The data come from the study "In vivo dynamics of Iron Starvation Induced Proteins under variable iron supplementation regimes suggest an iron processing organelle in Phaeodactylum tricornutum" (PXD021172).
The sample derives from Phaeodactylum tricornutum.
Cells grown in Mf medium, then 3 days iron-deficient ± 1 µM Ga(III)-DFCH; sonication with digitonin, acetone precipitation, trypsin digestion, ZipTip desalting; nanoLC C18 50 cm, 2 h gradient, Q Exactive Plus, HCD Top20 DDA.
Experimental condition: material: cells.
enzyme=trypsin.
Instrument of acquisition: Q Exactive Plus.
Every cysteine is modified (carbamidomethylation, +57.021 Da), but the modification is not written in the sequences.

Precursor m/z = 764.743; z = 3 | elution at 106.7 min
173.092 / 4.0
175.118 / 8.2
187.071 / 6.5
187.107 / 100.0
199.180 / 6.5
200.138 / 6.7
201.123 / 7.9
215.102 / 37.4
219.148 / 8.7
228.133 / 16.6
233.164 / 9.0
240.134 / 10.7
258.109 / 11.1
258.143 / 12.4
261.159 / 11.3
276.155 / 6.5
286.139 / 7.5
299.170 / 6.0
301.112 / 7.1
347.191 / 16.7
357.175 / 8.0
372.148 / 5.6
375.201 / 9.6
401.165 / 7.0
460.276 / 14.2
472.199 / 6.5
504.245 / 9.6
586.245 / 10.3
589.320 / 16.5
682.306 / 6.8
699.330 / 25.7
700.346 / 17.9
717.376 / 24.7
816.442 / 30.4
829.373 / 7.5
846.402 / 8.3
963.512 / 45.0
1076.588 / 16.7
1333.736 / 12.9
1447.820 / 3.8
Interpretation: DVADANIFIGSLIFVQELAEK
Confidence in the match: near certain
Also possible: nothing close
Formula: C105H166N24O33
Matched intensity: 93%
Bonds covered: 16 of 20
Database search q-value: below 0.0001
Protein: magnesium chelatase (CHLH, B5Y3F4)
Protein positions: 80-100
Organism: Phaeodactylum tricornutum
Peak assignments:
y2+	276.155
y3+	347.191
y4+	460.276
y5+	589.320
y6+	717.376
y7+	816.442
y8+	963.512
y9+	1076.588
y12+	1333.736
b2+	215.102
b3+	286.139
b4+	401.165
b5+	472.199
b6+	586.245
b7+	699.330
b8+	846.402
y6-NH3+	700.346
b7-NH3+	682.306
b8-NH3+	829.373
a2+	187.107
a3+	258.143
internal AD	187.071
internal NI-CO	200.138
internal SL	201.123
internal NI	228.133
internal IF-CO	233.164
internal QE	258.109
internal IF	261.159
internal ANI	299.170
internal DAN	301.112
internal VQE	357.175
internal ADAN	372.148
internal NIF	375.201
internal FVQE	504.245